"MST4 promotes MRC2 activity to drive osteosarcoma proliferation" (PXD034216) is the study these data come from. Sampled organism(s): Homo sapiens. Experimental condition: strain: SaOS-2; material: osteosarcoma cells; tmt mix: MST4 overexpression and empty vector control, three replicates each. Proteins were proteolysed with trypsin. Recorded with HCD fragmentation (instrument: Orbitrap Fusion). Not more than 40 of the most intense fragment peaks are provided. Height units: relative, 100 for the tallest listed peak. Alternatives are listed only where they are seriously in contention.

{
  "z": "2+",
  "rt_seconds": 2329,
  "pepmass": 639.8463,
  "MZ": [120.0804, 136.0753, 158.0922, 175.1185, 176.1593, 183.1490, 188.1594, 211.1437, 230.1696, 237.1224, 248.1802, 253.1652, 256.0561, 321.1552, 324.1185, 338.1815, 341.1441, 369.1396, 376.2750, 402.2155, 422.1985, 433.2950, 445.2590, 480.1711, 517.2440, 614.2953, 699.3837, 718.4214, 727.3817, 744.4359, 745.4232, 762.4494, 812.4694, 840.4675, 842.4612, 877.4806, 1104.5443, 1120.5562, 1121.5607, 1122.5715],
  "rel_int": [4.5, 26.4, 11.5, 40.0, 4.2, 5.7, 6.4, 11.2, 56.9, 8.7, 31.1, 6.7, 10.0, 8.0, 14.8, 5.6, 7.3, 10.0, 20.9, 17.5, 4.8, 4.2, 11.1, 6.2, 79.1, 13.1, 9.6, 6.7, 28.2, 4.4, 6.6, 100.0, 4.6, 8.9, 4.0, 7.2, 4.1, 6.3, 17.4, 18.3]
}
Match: [TMT6plex]-GDDPLLTYR - 99%
Chemical formula: C54[13C]4H92N13[15N]O18
Calculated monoisotopic mass: 1277.6819 Da
Explained intensity: 69%
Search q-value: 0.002
Taxon: Homo sapiens
Peptide ends: one end was not made by the enzyme
Order not fixed by the main ion series: G1-D2
Peak identities:
175.1185: y1+
338.1815: y2+
762.4494: y6+
877.4806: y7+
402.2155: b2+
517.2440: b3+
614.2953: b4+
727.3817: b5+
840.4675: b6+
158.0922: y1-NH3+
321.1552: y2-NH3+
422.1985: y3-NH3+
744.4359: y6-H2O+
745.4232: y6-NH3+
699.3837: a5+
812.4694: a6+
183.1490: internal PL-CO
211.1437: internal PL
136.0753: Imm-Y
230.1696: tag ion